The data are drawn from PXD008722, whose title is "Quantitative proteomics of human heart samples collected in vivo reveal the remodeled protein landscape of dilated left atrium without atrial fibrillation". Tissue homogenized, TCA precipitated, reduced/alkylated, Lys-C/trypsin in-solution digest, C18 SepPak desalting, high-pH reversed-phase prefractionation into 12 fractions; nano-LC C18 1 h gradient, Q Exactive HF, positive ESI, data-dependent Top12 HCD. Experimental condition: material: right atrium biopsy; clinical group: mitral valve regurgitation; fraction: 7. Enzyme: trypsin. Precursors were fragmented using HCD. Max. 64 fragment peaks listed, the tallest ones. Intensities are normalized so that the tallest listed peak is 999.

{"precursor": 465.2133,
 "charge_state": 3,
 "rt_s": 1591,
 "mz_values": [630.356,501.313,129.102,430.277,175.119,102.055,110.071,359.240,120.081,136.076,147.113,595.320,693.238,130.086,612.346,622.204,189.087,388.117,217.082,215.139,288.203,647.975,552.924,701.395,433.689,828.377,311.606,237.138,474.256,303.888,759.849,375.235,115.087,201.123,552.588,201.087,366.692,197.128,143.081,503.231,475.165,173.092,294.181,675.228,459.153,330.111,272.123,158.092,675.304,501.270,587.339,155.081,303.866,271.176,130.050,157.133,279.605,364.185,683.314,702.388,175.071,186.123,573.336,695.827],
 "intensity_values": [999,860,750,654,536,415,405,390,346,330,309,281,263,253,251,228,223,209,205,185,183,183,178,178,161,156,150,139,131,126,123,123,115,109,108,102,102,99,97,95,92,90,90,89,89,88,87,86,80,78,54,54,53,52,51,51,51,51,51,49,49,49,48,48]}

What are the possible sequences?
1) SEEEM(ox)AAEAAALR	99%

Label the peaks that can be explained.
102.06: imm(E)
115.09: internal AA-CO
143.08: internal AA
158.09: y1-NH3
173.09: internal AE-CO
175.12: y1
189.09: a2
201.09: internal AE
217.08: b2
271.18: y2-NH3
272.12: internal AAE
288.20: y2
359.24: y3
430.28: y4
475.17: b4
501.31: y5
612.35: y6-H2O
622.20: b5
630.36: y6
675.23: b6-H2O
693.24: b6
701.40: y7

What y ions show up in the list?
y1, y2, y3, y4, y5, y6 and y7.